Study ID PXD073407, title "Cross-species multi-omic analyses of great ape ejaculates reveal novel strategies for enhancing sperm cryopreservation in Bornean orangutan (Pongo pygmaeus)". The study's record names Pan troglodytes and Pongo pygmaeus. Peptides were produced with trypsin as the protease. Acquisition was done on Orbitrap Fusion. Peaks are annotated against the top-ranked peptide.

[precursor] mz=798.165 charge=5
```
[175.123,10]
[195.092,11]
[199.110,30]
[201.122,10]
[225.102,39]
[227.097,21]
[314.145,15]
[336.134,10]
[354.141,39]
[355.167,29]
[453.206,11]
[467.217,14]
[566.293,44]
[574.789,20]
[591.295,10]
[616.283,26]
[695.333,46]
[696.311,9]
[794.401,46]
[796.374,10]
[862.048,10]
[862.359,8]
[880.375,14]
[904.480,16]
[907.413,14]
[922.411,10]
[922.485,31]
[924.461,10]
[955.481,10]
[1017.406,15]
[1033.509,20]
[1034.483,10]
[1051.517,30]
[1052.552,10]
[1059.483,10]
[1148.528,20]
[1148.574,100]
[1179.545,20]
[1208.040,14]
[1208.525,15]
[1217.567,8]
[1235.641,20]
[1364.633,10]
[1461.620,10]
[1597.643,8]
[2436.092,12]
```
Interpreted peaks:
467.217	y_3
566.293	y_4
695.333	y_5
794.401	y_6
1051.517	y_8
1148.574	y_9
574.789	y_9++
225.102	b_2
354.141	b_3
453.206	b_4
616.283	b_5
1179.545	b_10
1364.633	b_12
880.375	b_23+++
1033.509	y_8-H2O
1034.483	y_8-NH3
1217.567	y_10-H2O
336.134	b_3-H2O
201.122	int LS
314.145	int GQQ
Best match: SHEVYGQQLHGQEQGHHDQEEQGLSPEQVEVYER (confidence 90%)
Modified residues: none
Molecular formula: C168H248N52O62
Monoisotopic mass: 3985.7852 Da
Matched intensity: 59%
Bond coverage: 13 of 33
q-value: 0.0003
Species: Pongo pygmaeus